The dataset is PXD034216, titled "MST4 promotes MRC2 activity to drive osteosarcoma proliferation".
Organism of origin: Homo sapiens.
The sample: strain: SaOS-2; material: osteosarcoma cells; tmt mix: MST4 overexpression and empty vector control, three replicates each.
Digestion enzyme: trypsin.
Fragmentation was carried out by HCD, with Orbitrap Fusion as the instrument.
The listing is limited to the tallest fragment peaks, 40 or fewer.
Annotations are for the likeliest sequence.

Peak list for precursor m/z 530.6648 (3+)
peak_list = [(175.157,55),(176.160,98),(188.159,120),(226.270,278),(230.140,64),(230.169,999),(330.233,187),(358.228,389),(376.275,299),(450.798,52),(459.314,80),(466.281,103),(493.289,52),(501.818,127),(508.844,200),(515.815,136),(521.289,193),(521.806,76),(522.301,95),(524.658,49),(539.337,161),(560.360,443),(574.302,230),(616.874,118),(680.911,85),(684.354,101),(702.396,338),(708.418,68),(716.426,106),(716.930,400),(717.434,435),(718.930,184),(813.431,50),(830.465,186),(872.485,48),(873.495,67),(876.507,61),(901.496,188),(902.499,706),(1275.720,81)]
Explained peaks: y1+ +K(+229.16) 376.275 | y3+ +PS 560.360 | y5++ +K(+229.16)V 508.844 | y7++ +TD 616.874 | b1+ +(+229.16)-Q 358.228 | b3+ +TD 574.302 | b4++ +K(+229.16) 466.281 | b5++ +V 515.815 | a1+ 330.233 | precursor-H2O+++ 524.658 | tag ion 230.169
Sequence: (+229.16)-QTDK(+229.16)VPSK(+229.16) (99%)
Formula: C62[13C]12H127N14[15N]3O20
Calculated monoisotopic mass: 1588.9757 Da
Precursor mass error: -2.0 ppm
Bond coverage: 5 of 7
Source protein: DNA topoisomerase 2-beta (TOP2B, Q02880)
Position in protein: 1483-1490
Neutral mass: 1588.973 Da
Order not shown by the fragments: T2-D3, P6-S7